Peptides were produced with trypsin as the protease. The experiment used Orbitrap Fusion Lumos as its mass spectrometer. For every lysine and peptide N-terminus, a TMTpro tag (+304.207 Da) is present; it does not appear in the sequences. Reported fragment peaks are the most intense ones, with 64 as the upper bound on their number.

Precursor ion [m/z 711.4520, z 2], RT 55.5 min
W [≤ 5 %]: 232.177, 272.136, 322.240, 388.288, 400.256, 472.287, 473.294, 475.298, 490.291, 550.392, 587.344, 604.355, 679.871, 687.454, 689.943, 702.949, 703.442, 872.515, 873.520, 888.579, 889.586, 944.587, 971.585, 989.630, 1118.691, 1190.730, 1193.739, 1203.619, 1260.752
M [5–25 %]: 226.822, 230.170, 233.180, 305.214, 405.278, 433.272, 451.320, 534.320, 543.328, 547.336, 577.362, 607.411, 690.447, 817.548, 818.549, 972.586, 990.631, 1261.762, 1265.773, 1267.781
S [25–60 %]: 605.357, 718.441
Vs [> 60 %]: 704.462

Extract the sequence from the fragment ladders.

The precursor has m/z 711.4520 and charge 2+, which gives a neutral mass of 1420.889 Da.

y ions: C-terminus first, starting mass water plus a proton (19.018):
y1 451.320: +432.302 = K(+304.21)
y2 550.392: +99.072 = V
y3 607.411: +57.019 = G
y4 704.462: +97.051 = P
y5 817.548: +113.086 = L/I
y6 888.579: +71.031 = A
y7 989.630: +101.051 = T
Interval from the last y ion to the full peptide (MH+): 432.27 = Q with the terminal +304.21

The b-ion series, read from the N-terminus, with a start of 1.007 (one proton):
b1 433.272: +432.265 = Q with the terminal +304.21
b2 534.320: +101.048 = T
b3 605.357: +71.037 = A
b4 718.441: +113.084 = L/I
b6 872.515: +154.074 = tentatively G + P, order unknown
b7 971.585: +99.070 = V
Interval from the last b ion to the full peptide (MH+ less H2O): 432.30 = K(+304.21)

For the matched peptide, QTAIPGVK, the calculated mass is 1420.890 Da. Note that the steps do not separate L from I.

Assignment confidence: 99%
What each peak is:
451.32  y1
550.39  y2
607.41  y3
704.46  y4
817.55  y5
888.58  y6
989.63  y7
433.27  b1
534.32  b2
605.36  b3
718.44  b4
872.52  b6
971.59  b7
587.34  b3-H2O
405.28  a1
577.36  a3
690.45  a4
305.21  tag ion